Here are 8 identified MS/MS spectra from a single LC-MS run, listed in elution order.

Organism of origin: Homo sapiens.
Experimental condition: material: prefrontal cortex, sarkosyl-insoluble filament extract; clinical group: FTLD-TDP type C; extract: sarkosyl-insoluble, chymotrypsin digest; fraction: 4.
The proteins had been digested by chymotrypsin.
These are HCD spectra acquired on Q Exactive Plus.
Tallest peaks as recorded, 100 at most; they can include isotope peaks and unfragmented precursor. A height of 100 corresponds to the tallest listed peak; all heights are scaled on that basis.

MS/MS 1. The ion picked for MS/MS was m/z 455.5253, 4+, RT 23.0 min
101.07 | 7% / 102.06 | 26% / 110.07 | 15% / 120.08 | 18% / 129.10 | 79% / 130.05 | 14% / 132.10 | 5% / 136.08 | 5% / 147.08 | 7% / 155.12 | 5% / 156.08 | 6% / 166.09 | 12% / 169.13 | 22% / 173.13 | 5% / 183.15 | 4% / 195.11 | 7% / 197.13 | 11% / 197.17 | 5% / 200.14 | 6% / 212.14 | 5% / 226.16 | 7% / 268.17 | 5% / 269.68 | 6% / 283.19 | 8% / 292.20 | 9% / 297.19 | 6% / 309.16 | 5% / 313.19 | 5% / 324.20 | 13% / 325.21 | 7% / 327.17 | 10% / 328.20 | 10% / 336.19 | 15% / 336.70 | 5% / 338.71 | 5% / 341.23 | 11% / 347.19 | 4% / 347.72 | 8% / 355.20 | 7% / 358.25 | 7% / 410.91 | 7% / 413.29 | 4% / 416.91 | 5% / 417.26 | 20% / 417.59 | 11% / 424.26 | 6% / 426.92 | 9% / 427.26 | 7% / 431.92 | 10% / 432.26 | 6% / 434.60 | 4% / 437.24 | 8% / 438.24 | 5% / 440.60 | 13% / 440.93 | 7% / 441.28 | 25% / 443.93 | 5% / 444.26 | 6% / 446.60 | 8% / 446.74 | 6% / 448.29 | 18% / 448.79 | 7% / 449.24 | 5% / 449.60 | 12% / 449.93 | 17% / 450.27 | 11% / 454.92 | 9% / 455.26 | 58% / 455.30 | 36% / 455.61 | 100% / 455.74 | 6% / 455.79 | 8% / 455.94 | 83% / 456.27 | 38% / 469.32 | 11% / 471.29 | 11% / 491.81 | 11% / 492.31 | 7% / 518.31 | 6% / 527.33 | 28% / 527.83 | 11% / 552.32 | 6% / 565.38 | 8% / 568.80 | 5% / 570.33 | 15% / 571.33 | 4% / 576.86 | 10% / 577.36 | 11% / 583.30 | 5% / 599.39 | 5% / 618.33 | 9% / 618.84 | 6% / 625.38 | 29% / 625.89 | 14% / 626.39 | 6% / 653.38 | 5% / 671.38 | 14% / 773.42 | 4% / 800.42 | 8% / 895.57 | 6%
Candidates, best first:
* KAQLEPVASPAKKPKVQ, 0.99
Peak assignments: 101.07 [immonium Q], 102.06 [immonium E], 130.05 [y1-NH3], 147.08 [y1], 200.14 [b2], 212.14 [b4-H2O(2+)], 268.17 [int(PVA)], 297.19 [int(PAK)], 313.19 [int(AQL)], 327.17 [int(ASPA)], 328.20 [b3], 355.20 [int(PVAS)], 413.29 [a4], 417.26 [y12(3+)], 417.59 [y12(3+)+i], 424.26 [b4-NH3], 441.28 [b4], 448.29 [y8(2+)], 448.79 [y8(2+)+i], 471.29 [y4], 491.81 [y9(2+)], 492.31 [y9(2+)+i], 527.33 [y10(2+)], 527.83 [y10(2+)+i], 552.32 [b5-H2O], 570.33 [b5], 571.33 [b5+i], 576.86 [y11(2+)], 577.36 [y11(2+)+i], 599.39 [y5], 625.38 [y12(2+)], 625.89 [y12(2+)+i], 626.39 [y12(2+)+2i], 895.57 [y8]

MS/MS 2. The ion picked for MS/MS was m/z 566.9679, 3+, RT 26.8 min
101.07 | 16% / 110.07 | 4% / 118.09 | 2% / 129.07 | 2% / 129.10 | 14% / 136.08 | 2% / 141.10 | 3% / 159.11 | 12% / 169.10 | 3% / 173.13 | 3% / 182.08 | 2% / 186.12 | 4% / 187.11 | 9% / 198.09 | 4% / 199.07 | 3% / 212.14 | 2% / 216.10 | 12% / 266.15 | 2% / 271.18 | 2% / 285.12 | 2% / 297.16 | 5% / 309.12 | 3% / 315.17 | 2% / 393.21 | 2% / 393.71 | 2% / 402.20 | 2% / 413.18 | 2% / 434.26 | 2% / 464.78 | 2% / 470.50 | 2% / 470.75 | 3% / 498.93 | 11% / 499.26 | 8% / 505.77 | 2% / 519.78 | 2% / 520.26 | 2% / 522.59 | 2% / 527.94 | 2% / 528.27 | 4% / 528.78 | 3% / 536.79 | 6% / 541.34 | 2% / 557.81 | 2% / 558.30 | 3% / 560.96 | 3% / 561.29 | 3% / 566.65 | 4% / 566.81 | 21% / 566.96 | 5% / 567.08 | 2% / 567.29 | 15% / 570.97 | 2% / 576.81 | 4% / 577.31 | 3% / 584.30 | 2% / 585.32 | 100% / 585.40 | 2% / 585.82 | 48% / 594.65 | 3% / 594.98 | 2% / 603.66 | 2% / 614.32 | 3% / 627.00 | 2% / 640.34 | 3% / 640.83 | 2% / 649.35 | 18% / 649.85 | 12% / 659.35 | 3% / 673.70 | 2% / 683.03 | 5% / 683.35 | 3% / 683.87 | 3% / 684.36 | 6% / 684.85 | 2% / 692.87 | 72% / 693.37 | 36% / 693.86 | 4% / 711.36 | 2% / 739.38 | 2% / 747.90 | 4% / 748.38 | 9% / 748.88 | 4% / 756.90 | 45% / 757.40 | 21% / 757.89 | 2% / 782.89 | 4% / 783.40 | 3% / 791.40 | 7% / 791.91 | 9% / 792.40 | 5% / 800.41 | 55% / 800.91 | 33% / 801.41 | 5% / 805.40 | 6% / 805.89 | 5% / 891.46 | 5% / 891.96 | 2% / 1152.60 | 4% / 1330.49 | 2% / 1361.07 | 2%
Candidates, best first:
* VSQSQPGSRSGSPGRVL, 0.99
Peak assignments: 101.07 [immonium Q], 159.11 [a2], 169.10 [b2-H2O], 187.11 [b2], 198.09 [int(SQ-H2O)], 216.10 [int(SQ)], 271.18 [y5(2+)], 297.16 [b3-H2O], 315.17 [b3], 402.20 [b4], 536.79 [y11(2+)], 541.34 [y5], 560.96 [p-H2O(3+)], 561.29 [p-NH3(3+)], 576.81 [y12-NH3(2+)], 577.31 [y12-NH3(2+)+i], 585.32 [y12(2+)], 585.82 [y12(2+)+i], 640.34 [y13-H2O(2+)], 649.35 [y13(2+)], 649.85 [y13(2+)+i], 683.87 [y14-H2O(2+)], 684.36 [y14-NH3(2+)], 692.87 [y14(2+)], 693.37 [y14(2+)+i], 747.90 [y15-H2O(2+)], 748.38 [y15-NH3(2+)], 748.88 [y15-NH3(2+)+i], 756.90 [y15(2+)], 757.40 [y15(2+)+i], 757.89 [y15(2+)+2i], 791.40 [y16-H2O(2+)], 791.91 [y16-NH3(2+)], 800.41 [y16(2+)], 800.91 [y16(2+)+i], 801.41 [y16(2+)+2i], 1152.60 [y12-NH3]

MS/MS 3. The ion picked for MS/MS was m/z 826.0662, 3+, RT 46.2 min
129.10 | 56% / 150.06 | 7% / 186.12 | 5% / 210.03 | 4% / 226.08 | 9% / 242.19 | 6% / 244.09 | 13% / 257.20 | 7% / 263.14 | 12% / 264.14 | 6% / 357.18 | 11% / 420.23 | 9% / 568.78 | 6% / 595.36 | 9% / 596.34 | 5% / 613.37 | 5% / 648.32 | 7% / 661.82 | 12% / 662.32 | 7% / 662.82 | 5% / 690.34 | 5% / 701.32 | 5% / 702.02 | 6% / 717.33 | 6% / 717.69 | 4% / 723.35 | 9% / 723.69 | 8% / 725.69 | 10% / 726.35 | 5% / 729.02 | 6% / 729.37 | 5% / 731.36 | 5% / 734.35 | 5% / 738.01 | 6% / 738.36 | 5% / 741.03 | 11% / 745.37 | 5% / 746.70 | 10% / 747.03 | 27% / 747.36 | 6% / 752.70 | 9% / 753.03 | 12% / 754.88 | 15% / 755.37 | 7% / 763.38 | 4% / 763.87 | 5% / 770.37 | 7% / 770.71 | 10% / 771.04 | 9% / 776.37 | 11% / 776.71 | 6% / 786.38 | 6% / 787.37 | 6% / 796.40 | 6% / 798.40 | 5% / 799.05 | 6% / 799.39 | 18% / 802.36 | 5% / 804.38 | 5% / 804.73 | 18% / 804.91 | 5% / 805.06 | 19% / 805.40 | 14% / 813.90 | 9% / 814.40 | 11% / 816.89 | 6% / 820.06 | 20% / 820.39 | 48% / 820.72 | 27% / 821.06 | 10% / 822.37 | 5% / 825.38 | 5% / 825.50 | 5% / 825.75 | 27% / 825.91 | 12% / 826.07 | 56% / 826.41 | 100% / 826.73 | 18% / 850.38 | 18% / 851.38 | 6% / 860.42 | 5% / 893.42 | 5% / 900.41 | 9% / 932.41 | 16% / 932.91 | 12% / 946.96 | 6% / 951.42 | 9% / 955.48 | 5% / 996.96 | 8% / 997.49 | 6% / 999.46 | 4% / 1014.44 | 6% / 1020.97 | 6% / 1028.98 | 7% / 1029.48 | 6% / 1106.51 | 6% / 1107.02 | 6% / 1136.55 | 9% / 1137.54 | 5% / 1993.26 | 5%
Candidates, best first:
* QDIKKPAEDEWGKTPDAM(+15.99)KAAM, 0.99
Peak assignments: 150.06 [y1], 226.08 [b2-H2O], 244.09 [b2], 357.18 [b3], 420.23 [y4], 568.78 [y11(2+)], 595.36 [b5-H2O], 596.34 [b5-NH3], 613.37 [b5], 661.82 [y12(2+)], 662.32 [y12(2+)+i], 690.34 [b12-H2O(2+)], 717.33 [y13-H2O(2+)], 754.88 [b13-NH3(2+)], 755.37 [b13-NH3(2+)+i], 763.38 [b13(2+)], 786.38 [y8-CH4SO], 804.73 [p-CH4SO(3+)], 804.91 [b14-H2O(2+)], 805.06 [p-CH4SO(3+)+i], 805.40 [p-CH4SO(3+)+2i], 813.90 [b14(2+)], 814.40 [b14(2+)+i], 820.06 [p-H2O(3+)], 820.39 [p-NH3(3+)], 820.72 [p-NH3(3+)+i], 821.06 [p-NH3(3+)+2i], 850.38 [y8], 851.38 [y8+i], 900.41 [y17-CH4SO(2+)], 932.41 [y17(2+)], 932.91 [y17(2+)+i], 946.96 [b17-NH3(2+)], 951.42 [y9], 955.48 [b17(2+)], 1028.98 [b18(2+)], 1029.48 [b18(2+)+i], 1136.55 [y11]

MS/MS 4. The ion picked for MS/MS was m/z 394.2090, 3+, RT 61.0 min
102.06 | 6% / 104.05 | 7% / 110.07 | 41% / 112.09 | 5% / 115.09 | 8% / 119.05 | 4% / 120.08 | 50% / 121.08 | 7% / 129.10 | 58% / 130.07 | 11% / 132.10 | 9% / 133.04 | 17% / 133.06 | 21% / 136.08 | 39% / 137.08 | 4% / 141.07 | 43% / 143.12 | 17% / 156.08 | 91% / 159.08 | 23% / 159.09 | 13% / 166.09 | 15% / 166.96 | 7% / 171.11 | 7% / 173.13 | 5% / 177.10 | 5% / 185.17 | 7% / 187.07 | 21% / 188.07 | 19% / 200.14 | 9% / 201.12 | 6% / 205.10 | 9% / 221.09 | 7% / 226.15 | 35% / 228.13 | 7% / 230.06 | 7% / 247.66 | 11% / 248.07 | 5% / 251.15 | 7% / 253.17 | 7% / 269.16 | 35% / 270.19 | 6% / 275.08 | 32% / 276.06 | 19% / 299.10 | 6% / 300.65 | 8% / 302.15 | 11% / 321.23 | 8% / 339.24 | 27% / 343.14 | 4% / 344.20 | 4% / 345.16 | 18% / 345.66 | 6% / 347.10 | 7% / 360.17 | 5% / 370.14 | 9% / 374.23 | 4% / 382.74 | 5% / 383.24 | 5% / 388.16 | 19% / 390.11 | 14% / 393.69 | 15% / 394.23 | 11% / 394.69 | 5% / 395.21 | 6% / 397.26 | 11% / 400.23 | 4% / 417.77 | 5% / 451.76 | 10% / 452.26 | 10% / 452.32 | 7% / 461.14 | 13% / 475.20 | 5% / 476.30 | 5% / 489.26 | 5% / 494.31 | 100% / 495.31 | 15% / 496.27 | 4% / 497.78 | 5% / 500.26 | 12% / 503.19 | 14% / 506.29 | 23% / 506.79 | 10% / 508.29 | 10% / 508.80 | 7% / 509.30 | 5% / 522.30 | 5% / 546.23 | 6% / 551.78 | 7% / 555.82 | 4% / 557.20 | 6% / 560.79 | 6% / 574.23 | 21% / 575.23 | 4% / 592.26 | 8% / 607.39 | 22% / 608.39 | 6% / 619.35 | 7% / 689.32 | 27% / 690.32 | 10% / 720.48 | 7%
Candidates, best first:
* ADC(+57.02)NLLPKLH, 0.99
Peak assignments: 110.07 [immonium H], 133.04 [immonium C(cam)], 156.08 [y1], 159.08 [a2], 187.07 [b2], 247.66 [y4(2+)], 251.15 [y2-H2O], 269.16 [y2], 339.24 [int(LPK)], 347.10 [b3], 388.16 [int(C(+57.02)NL)], 390.11 [int(DC(+57.02)N)], 397.26 [y3], 452.32 [int(LLPK)], 461.14 [b4], 476.30 [y4-H2O], 489.26 [y8-NH3(2+)], 494.31 [y4], 495.31 [y4+i], 497.78 [y8(2+)], 503.19 [int(DC(+57.02)NL)], 546.23 [a5], 557.20 [b5-NH3], 574.23 [b5], 575.23 [b5+i], 607.39 [y5], 608.39 [y5+i], 720.48 [y6]

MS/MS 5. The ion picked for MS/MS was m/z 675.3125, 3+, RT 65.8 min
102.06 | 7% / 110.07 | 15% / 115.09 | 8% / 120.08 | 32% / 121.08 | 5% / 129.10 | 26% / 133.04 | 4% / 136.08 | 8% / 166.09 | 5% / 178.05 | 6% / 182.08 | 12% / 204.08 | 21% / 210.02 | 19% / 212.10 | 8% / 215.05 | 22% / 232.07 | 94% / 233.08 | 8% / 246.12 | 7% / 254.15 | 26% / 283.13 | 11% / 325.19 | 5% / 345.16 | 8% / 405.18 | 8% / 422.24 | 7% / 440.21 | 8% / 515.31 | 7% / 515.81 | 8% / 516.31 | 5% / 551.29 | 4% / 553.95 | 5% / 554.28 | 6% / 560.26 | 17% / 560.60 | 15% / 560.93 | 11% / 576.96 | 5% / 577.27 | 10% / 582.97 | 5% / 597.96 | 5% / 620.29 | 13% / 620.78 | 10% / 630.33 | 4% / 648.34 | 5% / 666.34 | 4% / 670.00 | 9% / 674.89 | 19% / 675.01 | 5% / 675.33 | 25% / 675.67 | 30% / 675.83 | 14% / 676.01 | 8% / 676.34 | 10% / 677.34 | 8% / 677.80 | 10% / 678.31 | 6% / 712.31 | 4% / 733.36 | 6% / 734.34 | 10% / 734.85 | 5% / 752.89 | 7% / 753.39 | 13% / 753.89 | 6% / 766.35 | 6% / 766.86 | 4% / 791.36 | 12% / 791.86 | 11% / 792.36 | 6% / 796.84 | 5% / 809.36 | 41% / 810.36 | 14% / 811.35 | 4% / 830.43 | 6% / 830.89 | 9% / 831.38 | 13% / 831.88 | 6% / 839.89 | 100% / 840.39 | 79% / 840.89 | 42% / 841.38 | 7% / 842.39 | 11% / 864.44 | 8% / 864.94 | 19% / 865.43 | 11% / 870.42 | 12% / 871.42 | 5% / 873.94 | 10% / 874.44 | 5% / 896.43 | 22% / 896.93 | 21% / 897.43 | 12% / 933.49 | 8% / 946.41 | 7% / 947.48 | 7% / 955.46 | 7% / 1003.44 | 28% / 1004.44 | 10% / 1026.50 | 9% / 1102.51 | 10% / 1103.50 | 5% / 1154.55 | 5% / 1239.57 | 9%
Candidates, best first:
* AC(+57.02)LPNLDHVGHPTERC(+57.02)F as its M+1 isotope, 0.99
Peak assignments: 102.06 [immonium E], 110.07 [immonium H], 120.08 [immonium F], 121.08 [immonium F+i], 133.04 [immonium C(cam)], 166.09 [y1], 204.08 [a2], 212.10 [int(PN)], 232.07 [b2], 233.08 [b2+i], 325.19 [int(LPN)], 345.16 [b3], 405.18 [y6(2+)], 440.21 [int(PNLD)], 560.26 [y14(3+)], 560.60 [y14(3+)+i], 560.93 [y14(3+)+2i], 577.27 [int(PNLDH)], 597.96 [y15(3+)], 620.29 [y10(2+)], 620.78 [y10(2+)+i], 676.34 [int(PNLDHV)], 677.34 [int(PNLDHV)+i], 677.80 [y11(2+)], 712.31 [y5], 734.34 [y12(2+)], 734.85 [y12(2+)+i], 766.35 [b7-H2O], 791.36 [y13(2+)], 809.36 [y6], 810.36 [y6+i], 830.89 [y14-H2O(2+)], 831.38 [y14-NH3(2+)], 831.88 [y14-NH3(2+)+i], 839.89 [y14(2+)], 840.39 [y14(2+)+i], 840.89 [y14(2+)+2i], 896.43 [y15(2+)], 896.93 [y15(2+)+i], 897.43 [y15(2+)+2i], 946.41 [y7], 1003.44 [y8], 1004.44 [y8+i], 1102.51 [y9], 1103.50 [y9+i], 1239.57 [y10]

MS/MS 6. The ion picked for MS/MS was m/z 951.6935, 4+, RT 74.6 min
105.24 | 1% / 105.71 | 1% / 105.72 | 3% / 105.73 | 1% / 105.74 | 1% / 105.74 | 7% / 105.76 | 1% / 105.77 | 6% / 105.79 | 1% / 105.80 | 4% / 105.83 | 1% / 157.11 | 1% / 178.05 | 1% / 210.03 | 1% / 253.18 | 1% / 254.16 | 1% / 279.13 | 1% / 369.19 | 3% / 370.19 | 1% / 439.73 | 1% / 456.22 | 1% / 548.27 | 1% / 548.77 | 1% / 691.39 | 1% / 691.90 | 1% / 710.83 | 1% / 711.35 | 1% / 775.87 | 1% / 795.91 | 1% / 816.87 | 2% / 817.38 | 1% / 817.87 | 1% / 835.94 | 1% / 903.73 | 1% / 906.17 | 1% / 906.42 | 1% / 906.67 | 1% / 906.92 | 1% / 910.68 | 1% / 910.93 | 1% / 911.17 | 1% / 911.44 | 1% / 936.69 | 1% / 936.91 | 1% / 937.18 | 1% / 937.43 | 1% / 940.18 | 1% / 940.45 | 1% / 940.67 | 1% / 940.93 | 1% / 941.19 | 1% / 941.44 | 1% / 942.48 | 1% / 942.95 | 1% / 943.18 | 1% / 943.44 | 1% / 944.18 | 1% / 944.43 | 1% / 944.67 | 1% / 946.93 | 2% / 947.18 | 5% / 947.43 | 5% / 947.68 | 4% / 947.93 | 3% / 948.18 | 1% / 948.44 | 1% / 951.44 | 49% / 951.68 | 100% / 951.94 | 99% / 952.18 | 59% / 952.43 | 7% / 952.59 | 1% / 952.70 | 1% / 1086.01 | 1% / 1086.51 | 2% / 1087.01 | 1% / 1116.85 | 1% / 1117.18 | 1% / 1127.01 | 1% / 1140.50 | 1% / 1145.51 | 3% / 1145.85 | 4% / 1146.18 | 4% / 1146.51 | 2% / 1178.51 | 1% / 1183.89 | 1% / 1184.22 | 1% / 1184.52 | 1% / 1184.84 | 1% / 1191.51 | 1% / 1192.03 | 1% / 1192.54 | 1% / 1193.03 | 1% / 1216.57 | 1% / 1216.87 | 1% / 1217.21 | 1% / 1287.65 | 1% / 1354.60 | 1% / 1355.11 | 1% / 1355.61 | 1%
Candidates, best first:
* RPDSPGSGNARPNNPDWGTFEEVSGNVSPGTRREY as its M+1 isotope, 0.90
Peak assignments: 254.16 [b2], 369.19 [b3], 370.19 [b3+i], 439.73 [y7(2+)], 456.22 [b4], 548.27 [b11(2+)], 548.77 [b11(2+)+i], 710.83 [b14(2+)], 711.35 [y13(2+)], 775.87 [y14(2+)], 816.87 [b16(2+)], 817.38 [b16(2+)+i], 817.87 [b16(2+)+2i], 946.93 [p-H2O(4+)], 947.18 [p-NH3(4+)], 947.43 [p-NH3(4+)+i], 947.68 [p-NH3(4+)+2i], 947.93 [p-NH3(4+)+3i], 951.44 [p(4+)], 951.68 [p(4+)+i], 951.94 [p(4+)+2i], 952.18 [p(4+)+3i], 1086.01 [y19(2+)], 1086.51 [y19(2+)+i], 1087.01 [y19(2+)+2i], 1127.01 [b21(2+)], 1145.51 [y32(3+)], 1145.85 [y32(3+)+i], 1146.18 [y32(3+)+2i], 1146.51 [y32(3+)+3i], 1183.89 [y33(3+)], 1184.22 [y33(3+)+i], 1191.51 [b22(2+)], 1192.03 [y21(2+)], 1192.54 [y21(2+)+i], 1354.60 [y24(2+)], 1355.11 [y24(2+)+i], 1355.61 [y24(2+)+2i]

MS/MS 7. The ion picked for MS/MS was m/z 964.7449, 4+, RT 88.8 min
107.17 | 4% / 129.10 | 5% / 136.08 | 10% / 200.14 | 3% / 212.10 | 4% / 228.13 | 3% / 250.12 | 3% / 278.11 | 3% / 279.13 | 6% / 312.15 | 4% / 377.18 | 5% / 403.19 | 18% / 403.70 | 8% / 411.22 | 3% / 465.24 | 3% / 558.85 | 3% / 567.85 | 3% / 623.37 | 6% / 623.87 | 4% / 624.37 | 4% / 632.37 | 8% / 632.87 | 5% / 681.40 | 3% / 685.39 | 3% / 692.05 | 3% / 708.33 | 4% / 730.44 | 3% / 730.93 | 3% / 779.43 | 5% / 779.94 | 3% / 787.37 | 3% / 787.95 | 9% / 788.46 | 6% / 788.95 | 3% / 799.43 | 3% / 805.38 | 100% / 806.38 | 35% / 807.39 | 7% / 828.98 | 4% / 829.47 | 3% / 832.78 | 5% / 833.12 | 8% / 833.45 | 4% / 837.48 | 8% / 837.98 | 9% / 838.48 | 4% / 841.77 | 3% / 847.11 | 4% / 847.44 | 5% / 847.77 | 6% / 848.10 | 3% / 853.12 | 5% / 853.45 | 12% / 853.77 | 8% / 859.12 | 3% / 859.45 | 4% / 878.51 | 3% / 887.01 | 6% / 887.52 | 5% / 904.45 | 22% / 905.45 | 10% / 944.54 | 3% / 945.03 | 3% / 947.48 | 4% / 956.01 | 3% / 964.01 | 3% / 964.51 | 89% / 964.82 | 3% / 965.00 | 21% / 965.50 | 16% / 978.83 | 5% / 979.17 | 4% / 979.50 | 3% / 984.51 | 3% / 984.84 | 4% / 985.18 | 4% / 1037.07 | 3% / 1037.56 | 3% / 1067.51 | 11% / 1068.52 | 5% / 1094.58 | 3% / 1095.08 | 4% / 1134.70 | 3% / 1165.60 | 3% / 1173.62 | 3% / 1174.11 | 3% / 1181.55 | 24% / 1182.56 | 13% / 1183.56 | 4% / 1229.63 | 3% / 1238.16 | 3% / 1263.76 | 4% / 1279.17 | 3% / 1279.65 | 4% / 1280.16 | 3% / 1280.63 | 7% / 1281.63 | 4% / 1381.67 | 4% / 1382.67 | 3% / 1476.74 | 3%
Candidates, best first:
* QVKVQGPKGLVEPVDVVDNADGTQTVNYVPSREGPY as its M+1 isotope, 0.98
Peak assignments: 136.08 [immonium Y], 200.14 [a2], 228.13 [b2], 250.12 [int(NY-CO)], 278.11 [int(NY)], 279.13 [y2], 312.15 [int(PVD)], 377.18 [int(VNY)], 403.19 [y7(2+)], 403.70 [y7(2+)+i], 411.22 [int(PVDV)], 558.85 [b11-H2O(2+)], 567.85 [b11(2+)], 623.37 [b12-H2O(2+)], 623.87 [b12-H2O(2+)+i], 624.37 [int(PKGLVE)], 632.37 [b12(2+)], 632.87 [b12(2+)+i], 708.33 [y6], 730.44 [b14(2+)], 730.93 [b14(2+)+i], 779.43 [b15-NH3(2+)], 779.94 [b15-NH3(2+)+i], 787.37 [y7-H2O], 787.95 [b15(2+)], 805.38 [y7], 806.38 [y7+i], 807.39 [y7+2i], 828.98 [b16-NH3(2+)], 829.47 [b16-NH3(2+)+i], 837.48 [b16(2+)], 837.98 [b16(2+)+i], 838.48 [b16(2+)+2i], 859.12 [b25(3+)], 859.45 [b25(3+)+i], 878.51 [b17-NH3(2+)], 887.01 [b17(2+)], 904.45 [y8], 905.45 [y8+i], 944.54 [b18(2+)], 945.03 [b18(2+)+i], 984.51 [b28(3+)], 1037.07 [b20(2+)], 1037.56 [b20(2+)+i], 1067.51 [y9], 1068.52 [y9+i], 1094.58 [b21(2+)], 1095.08 [b21(2+)+i], 1134.70 [b11], 1173.62 [b23(2+)], 1181.55 [y10], 1182.56 [y10+i], 1183.56 [y10+2i], 1263.76 [b12], 1279.17 [b25-H2O(2+)], 1279.65 [b25-NH3(2+)], 1280.63 [y11], 1281.63 [y11+i], 1381.67 [y12], 1382.67 [y12+i]

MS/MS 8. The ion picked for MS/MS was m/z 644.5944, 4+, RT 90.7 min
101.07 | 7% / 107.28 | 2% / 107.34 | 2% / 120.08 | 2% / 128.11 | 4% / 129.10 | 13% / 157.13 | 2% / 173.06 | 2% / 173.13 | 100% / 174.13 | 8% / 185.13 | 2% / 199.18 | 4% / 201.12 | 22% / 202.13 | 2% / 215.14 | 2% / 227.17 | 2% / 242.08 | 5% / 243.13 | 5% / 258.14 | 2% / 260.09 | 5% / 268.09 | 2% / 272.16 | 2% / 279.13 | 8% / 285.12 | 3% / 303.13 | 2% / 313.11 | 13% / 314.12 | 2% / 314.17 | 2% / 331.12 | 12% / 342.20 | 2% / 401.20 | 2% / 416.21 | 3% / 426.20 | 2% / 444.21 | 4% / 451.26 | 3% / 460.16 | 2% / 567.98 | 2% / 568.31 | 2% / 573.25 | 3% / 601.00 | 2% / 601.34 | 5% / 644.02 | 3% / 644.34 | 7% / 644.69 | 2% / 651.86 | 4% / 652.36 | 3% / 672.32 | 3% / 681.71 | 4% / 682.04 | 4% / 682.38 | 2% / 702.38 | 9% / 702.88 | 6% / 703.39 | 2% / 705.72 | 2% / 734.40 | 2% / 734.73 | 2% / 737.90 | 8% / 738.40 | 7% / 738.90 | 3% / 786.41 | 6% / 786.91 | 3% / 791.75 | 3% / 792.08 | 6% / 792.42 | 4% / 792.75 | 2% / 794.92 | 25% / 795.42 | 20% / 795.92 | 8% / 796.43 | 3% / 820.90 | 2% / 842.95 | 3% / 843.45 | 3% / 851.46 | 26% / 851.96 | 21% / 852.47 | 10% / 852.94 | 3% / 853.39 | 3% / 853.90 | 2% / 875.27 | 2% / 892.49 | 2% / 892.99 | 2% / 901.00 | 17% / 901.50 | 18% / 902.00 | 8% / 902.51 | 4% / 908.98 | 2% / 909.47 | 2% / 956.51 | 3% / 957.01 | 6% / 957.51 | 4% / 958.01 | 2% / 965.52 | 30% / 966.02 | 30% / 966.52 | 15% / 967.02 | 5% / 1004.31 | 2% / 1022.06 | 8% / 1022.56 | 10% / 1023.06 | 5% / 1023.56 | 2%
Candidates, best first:
* TVGDSAIEVINATTGKDELGRASRL as its M+2 isotope, 0.99
Peak assignments: 157.13 [int(AI-CO)], 173.06 [int(GD)], 173.13 [a2], 174.13 [a2+i], 185.13 [int(AI)], 201.12 [b2], 202.13 [b2+i], 215.14 [int(IE-CO)], 242.08 [int(GDS-H2O)], 243.13 [int(IE)], 258.14 [b3], 260.09 [int(GDS)], 272.16 [int(SAI)], 314.17 [int(AIE)], 331.12 [int(GDSA)], 342.20 [int(IEV)], 401.20 [int(SAIE)], 451.26 [y8(2+)], 567.98 [y16(3+)], 568.31 [y16(3+)+i], 601.00 [y17(3+)], 601.34 [y11(2+)], 651.86 [y12(2+)], 652.36 [y12(2+)+i], 681.71 [y19(3+)], 682.04 [y19(3+)+i], 682.38 [y19(3+)+2i], 702.38 [y13(2+)], 702.88 [y13(2+)+i], 703.39 [y13(2+)+2i], 734.40 [y21(3+)], 734.73 [y21(3+)+i], 737.90 [y14(2+)], 738.40 [y14(2+)+i], 738.90 [y14(2+)+2i], 786.41 [y15-NH3(2+)], 786.91 [y15-NH3(2+)+i], 791.75 [y23(3+)], 792.08 [y23(3+)+i], 792.42 [y23(3+)+2i], 792.75 [y23(3+)+3i], 794.92 [y15(2+)], 795.42 [y15(2+)+i], 795.92 [y15(2+)+2i], 796.43 [y15(2+)+3i], 842.95 [y16-NH3(2+)], 843.45 [y16-NH3(2+)+i], 851.46 [y16(2+)], 851.96 [y16(2+)+i], 852.47 [y16(2+)+2i], 892.49 [y17-NH3(2+)], 892.99 [y17-NH3(2+)+i], 901.00 [y17(2+)], 901.50 [y17(2+)+i], 902.00 [y17(2+)+2i], 902.51 [y17(2+)+3i], 956.51 [y18-H2O(2+)], 957.01 [y18-NH3(2+)], 957.51 [y18-NH3(2+)+i], 958.01 [y18-NH3(2+)+2i], 965.52 [y18(2+)], 966.02 [y18(2+)+i], 966.52 [y18(2+)+2i], 967.02 [y18(2+)+3i], 1022.06 [y19(2+)], 1022.56 [y19(2+)+i], 1023.06 [y19(2+)+2i], 1023.56 [y19(2+)+3i]